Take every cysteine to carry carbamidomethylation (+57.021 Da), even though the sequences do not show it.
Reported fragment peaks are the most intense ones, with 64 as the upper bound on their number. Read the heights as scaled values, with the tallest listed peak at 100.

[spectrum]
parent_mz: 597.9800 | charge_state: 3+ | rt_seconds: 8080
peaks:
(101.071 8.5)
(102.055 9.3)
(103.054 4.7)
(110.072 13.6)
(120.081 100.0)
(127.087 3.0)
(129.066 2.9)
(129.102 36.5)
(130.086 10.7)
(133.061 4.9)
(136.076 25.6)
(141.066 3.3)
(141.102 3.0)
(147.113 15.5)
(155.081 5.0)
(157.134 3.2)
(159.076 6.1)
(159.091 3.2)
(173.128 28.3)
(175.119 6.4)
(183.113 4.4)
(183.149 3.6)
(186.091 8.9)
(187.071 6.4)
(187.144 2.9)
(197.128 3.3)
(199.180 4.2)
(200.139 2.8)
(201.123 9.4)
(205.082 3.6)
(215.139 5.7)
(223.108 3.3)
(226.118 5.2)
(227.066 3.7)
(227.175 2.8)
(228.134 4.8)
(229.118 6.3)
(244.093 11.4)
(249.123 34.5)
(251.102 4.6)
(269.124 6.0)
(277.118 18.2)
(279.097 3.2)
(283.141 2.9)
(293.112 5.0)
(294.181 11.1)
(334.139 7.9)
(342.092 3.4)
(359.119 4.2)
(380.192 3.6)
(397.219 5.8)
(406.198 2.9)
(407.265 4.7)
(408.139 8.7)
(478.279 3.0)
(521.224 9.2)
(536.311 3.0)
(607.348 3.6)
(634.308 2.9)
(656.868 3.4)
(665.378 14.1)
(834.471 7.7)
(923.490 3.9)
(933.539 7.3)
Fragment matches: 102.06 = E immonium, 120.08 = F immonium, 127.09 = internal PG-CO, 129.10 = y1-H2O, 130.09 = y1-NH3, 147.11 = y1, 155.08 = internal PG, 159.08 = internal EG-CO, 187.07 = internal EG, 200.14 = internal NL-CO, 228.13 = internal NL, 249.12 = a2, 269.12 = internal PGN, 277.12 = b2, 294.18 = y2, 334.14 = b3, 397.22 = internal PGNK, 407.27 = y3, 536.31 = y4, 607.35 = y5, 656.87 = y12-NH3^2, 665.38 = y12^2, 834.47 = y7, 933.54 = y8
Rank 1: FEGEPGNKVNLAELFK
ID confidence: near certain
Other possibilities: none close
Formula: C82H126N20O25 | Precursor error: -1.2 ppm | Protein: Peroxiredoxin-5, mitochondrial (PRDX5, P30044) | Position in protein: 68-83 | Taxon: Homo sapiens | Precursor neutral mass: 1790.918 Da

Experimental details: Sample source (organism): Homo sapiens. Experimental condition: material: peripheral blood mononuclear cells; treatment: inflammatory stimulation plus dexamethasone; extract: cytoplasmic proteins. Ion dissociation was performed by HCD.